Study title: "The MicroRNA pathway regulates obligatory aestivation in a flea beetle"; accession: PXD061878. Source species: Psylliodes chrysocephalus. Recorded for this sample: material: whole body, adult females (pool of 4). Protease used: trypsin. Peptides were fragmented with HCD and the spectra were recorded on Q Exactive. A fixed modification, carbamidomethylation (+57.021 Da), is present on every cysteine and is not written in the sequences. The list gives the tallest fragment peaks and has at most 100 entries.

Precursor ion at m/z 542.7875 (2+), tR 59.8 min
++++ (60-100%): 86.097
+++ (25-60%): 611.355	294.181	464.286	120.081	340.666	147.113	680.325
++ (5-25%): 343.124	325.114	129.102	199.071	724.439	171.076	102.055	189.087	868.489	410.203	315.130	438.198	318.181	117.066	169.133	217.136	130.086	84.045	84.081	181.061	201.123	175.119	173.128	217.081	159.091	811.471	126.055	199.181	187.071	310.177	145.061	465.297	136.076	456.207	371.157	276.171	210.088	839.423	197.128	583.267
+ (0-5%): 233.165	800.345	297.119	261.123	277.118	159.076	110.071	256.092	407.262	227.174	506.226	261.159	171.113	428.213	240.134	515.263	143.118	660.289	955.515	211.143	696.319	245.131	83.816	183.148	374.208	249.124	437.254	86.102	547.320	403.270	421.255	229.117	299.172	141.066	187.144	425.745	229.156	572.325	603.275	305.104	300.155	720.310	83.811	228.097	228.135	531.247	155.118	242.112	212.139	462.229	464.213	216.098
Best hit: ESGSLFGIFK - 0.99
Mods: none
Formula: C51H77N11O15
Mass error: +0.4 ppm
Matched intensity: 61%
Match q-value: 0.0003
Species: Psylliodes chrysocephalus
Order not shown by the fragments: none
Fragment annotation: 147.113: y1; 294.181: y2; 407.262: y3; 464.286: y4; 611.355: y5; 724.439: y6; 811.471: y7; 868.489: y8; 955.515: y9; 217.081: b2; 129.102: y1-H2O; 130.086: y1-NH3; 276.171: y2-H2O; 425.745: y8-H2O^2; 199.071: b2-H2O; 256.092: b3-H2O; 343.124: b4-H2O; 456.207: b5-H2O; 603.275: b6-H2O; 660.289: b7-H2O; 102.055: a1; 189.087: a2; 117.066: int SG-CO; 143.118: int GI-CO; 145.061: int SG; 171.113: int GI; 173.128: int SL-CO; 201.123: int SL; 233.165: int LF-CO; 261.159: int LF; 318.181: int LFG; 84.045: imm(E-H2O); 84.081: imm(K-NH3); 86.097: imm(L/I); 120.081: imm(F)